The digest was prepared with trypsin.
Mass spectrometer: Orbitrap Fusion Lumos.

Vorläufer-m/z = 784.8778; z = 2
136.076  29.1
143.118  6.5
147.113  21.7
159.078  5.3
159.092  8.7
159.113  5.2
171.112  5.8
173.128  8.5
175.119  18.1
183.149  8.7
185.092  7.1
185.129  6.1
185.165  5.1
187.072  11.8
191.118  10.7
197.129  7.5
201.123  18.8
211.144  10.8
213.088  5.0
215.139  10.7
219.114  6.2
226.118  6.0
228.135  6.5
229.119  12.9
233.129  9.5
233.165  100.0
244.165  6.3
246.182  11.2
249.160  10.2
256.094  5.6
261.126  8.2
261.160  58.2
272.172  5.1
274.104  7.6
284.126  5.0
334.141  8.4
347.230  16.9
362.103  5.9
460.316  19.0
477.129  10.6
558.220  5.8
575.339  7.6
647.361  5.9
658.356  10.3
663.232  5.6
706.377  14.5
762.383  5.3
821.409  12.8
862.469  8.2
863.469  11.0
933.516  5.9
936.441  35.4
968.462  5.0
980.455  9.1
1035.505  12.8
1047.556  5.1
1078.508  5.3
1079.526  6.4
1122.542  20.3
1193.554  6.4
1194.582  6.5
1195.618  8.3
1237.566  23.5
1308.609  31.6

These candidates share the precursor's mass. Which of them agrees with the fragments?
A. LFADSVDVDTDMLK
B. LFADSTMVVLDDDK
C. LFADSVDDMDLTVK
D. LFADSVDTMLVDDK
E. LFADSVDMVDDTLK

(C)
Number of matched b and y ions: 8 for A, 6 for B, 13 for C, 9 for D and 8 for E.

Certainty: very strong
Peak assignments:
147.113	y1 +K
246.182	y2 +V
347.230	y3 +T
460.316	y4 +L
575.339	y5 +D
706.377	y6 +M
821.409	y7 +D
936.441	y8 +D
1035.505	y9 +V
1122.542	y10 +S
1237.566	y11 +D
1308.609	y12 +A
261.160	b2 +LF
233.165	a2
159.078	internal AD-CO
173.128	internal TV-CO
187.072	internal AD
191.118	internal FA-CO
197.129	internal LT-H2O
201.123	internal TV
215.139	internal LT
219.114	internal FA
229.119	internal DL
256.094	internal ADS-H2O
274.104	internal ADS
334.141	internal FAD
362.103	internal DDM
477.129	internal DDMD